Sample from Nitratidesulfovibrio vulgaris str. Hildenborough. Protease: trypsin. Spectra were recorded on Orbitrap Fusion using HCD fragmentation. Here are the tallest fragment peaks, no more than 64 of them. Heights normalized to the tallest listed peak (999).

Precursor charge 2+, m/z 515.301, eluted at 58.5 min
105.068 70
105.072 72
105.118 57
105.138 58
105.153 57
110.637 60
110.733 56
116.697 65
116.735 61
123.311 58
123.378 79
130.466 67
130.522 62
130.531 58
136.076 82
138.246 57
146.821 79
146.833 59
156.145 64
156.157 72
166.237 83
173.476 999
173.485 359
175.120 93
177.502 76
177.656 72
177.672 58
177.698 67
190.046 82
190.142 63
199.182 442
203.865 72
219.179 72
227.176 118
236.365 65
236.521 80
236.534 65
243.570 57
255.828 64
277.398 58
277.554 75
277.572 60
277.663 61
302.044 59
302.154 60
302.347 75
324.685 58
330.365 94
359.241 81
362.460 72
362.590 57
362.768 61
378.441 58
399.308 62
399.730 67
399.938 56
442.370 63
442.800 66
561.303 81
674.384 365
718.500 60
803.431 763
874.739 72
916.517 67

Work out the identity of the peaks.
y1+ = 175.12 | y3+ = 359.24 | y5+ = 561.30 | y6+ = 674.38 | y7+ = 803.43 | y8+ = 916.52 | b2+ = 227.18 | a2+ = 199.18

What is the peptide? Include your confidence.
IIELSDALR (confidence 0.99)

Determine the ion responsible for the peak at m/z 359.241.
m/z 359.241 is labelled y3+, which refers to the last 3 residues (ALR), charge 1+.

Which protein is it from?
Radical SAM/B12 binding domain protein (DVU_3019, Q726T7), residues 268 to 276.

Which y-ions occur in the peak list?
y1, y3, y5, y6, y7 and y8.

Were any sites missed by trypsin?
Zero.